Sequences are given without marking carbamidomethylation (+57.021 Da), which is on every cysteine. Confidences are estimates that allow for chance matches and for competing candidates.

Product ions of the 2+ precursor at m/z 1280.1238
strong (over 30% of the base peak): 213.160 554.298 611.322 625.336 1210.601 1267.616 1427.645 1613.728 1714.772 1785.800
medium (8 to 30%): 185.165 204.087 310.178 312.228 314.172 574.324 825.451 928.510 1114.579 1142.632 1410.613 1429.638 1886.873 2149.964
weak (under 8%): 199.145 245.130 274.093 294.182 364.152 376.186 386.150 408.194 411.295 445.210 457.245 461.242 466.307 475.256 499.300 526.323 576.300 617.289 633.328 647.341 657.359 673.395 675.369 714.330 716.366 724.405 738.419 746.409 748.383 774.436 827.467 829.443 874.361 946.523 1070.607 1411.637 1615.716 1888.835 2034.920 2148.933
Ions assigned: 310.178 y2, 457.245 y3, 554.298 y4, 625.336 y5, 738.419 y6, 825.451 y7, 1210.601 y10, 1267.616 y11, 1427.645 y12, 714.330 y12(2+), 1613.728 y13, 1714.772 y14, 1785.800 y15, 1886.873 y16, 2148.933 y18, 213.160 b2, 312.228 b3, 411.295 b4, 526.323 b5, 673.395 b6, 774.436 b7, 946.523 b9, 1410.613 y12-NH3, 827.467 b8-H2O, 928.510 b9-H2O, 1114.579 b10-H2O, 185.165 a2, 199.145 int. VV, 245.130 int. PF, 314.172 int. VVD, 364.152 int. DFT, 386.150 int. PCQ, 408.194 int. PFY, 461.242 int. VVDF
Peptide: LVVVDFTATWCGPCQSIAPFYK, uncertain; alternatively LVVVDFTATWCGPCQTIGPYFK, uncertain
Precursor neutral mass: 2558.233 Da

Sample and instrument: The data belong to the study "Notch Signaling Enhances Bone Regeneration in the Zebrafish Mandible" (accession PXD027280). Sample origin: Danio rerio. Conditions of this sample: material: regenerating mandible tissue. Protease: trypsin. The mass spectrometer used for acquisition was Q Exactive HF. The peak lists were processed by MaxQuant, which moves fragments of known charge to their 1+ m/z.